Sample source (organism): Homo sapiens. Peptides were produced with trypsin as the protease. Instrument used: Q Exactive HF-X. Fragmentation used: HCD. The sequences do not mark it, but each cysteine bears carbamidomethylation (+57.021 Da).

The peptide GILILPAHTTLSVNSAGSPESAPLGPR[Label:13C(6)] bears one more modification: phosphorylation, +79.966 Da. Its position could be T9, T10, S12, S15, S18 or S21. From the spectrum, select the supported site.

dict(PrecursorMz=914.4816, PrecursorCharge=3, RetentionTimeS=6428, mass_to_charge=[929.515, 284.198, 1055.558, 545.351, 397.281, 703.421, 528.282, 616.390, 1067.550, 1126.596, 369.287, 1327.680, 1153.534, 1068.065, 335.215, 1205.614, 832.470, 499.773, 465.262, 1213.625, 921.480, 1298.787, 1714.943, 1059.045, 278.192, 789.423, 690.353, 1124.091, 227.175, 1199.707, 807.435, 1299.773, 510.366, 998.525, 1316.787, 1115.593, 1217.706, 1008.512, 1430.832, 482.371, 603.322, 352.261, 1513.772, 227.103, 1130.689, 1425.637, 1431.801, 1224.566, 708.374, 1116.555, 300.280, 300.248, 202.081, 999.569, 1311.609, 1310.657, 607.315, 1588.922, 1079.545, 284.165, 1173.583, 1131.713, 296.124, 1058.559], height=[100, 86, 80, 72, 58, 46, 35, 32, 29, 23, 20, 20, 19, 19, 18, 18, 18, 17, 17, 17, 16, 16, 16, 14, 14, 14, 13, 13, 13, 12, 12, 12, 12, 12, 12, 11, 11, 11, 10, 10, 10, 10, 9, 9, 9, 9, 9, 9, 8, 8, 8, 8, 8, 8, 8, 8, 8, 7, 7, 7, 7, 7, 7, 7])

Placement on S18 fits y11 at 1153.534, y12 at 1224.566 and b16 at 1588.922; placement on S15 does not. The ions y7 at 703.421, y8 at 832.470 and y9 at 929.515 fit S18 and not S21. Compatible with y11 at 1153.534, b13 at 1316.787 and b14 at 1430.832: S18. Not compatible: S12. Result: site S18, GILILPAHTTLSVNSAGS[Phospho]PESAPLGPR[Label:13C(6)].

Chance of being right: 99%
Interpreted peaks: {"278.192": "y2", "335.215": "y3", "545.351": "y5", "616.390": "y6", "703.421": "y7", "832.470": "y8", "929.515": "y9", "465.262": "y9^2", "1153.534": "y11", "1224.566": "y12", "1311.609": "y13", "1425.637": "y14", "1116.555": "y22^2", "284.198": "b3", "397.281": "b4", "510.366": "b5", "1130.689": "b11", "1316.787": "b13", "1430.832": "b14", "1588.922": "b16", "998.525": "y10-H3PO4", "499.773": "y10-H3PO4^2", "1055.558": "y11-H3PO4", "528.282": "y11-H3PO4^2", "1126.596": "y12-H3PO4", "1213.625": "y13-H3PO4", "607.315": "y13-H3PO4^2", "1327.680": "y14-H3PO4", "1513.772": "y16-H3PO4", "1067.550": "y22-H3PO4^2", "1124.091": "y23-H3PO4^2", "1199.707": "b12-H2O", "1298.787": "b13-H2O", "1714.943": "b18-H3PO4", "369.287": "a4", "482.371": "a5", "202.081": "int. NS", "227.103": "int. PE", "227.175": "int. IL"}